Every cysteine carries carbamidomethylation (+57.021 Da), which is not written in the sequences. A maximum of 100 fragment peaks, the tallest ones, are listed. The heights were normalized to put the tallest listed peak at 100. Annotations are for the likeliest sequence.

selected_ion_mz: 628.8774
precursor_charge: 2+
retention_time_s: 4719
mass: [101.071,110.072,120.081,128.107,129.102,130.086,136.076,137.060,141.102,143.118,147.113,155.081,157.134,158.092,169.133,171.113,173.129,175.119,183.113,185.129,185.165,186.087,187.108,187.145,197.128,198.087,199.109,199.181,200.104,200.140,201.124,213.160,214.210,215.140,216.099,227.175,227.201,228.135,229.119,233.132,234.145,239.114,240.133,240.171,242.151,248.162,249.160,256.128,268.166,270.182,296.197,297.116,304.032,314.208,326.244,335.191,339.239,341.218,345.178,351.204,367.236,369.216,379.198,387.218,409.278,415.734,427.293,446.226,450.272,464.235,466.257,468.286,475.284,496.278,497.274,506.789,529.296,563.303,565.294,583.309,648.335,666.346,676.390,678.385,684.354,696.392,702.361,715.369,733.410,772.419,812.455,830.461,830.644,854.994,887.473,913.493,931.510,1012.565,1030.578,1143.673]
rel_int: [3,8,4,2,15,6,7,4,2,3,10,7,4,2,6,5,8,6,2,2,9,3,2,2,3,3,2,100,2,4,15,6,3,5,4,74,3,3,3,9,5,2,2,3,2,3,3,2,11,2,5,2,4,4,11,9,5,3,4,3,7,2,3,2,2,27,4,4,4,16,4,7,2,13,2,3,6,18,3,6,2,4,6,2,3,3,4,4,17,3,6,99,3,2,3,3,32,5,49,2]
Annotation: 147.113 -> y1+ +K; 248.162 -> y2+ +T; 335.191 -> y3+ +S; 464.235 -> y4+ +E; 563.303 -> y5+ +V; 676.390 -> y6+ +I; 733.410 -> y7+ +G; 830.461 -> y8+ +P; 415.734 -> y8++; 931.510 -> y9+ +T; 466.257 -> y9++; 1030.578 -> y10+ +V; 1143.673 -> y11+ +I; 227.175 -> b2+ +II; 326.244 -> b3+ +V; 427.293 -> b4+ +T; 129.102 -> y1-H2O+; 130.086 -> y1-NH3+; 446.226 -> y4-H2O+; 812.455 -> y8-H2O+; 913.493 -> y9-H2O+; 1012.565 -> y10-H2O+; 506.789 -> y10-H2O++; 409.278 -> b4-H2O+; 199.181 -> a2+; 143.118 -> int GI-CO; 155.081 -> int PG; 171.113 -> int GI; 173.129 -> int VT-CO; 183.113 -> int VT-H2O; 185.165 -> int IV-CO; 199.109 -> int TP; 201.124 -> int VT; 213.160 -> int IV; 229.119 -> int VE; 256.128 -> int TPG; 268.166 -> int PGI; 270.182 -> int GIV; 296.197 -> int IVT-H2O; 314.208 -> int IVT; 367.236 -> int PGIV; 369.216 -> int TPGI; 496.278 -> int PGIVE; 583.309 -> int PGIVES
Candidate: IIVTPGIVESTK
Assignment confidence: 99%
Competing matches: n/a
Mods: none
Formula: C57H101N13O18
Bonds covered: 11 of 11
Neutral mass: 1255.740 Da

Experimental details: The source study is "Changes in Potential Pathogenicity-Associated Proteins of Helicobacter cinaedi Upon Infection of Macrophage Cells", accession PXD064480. The material is from Helicobacter cinaedi CCUG 18818 = ATCC BAA-847. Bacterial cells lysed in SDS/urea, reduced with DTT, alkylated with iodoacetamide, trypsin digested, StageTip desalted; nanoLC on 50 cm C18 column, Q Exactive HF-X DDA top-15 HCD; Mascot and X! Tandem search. Conditions of this sample: strain: ATCC BAA-847. Digest: trypsin.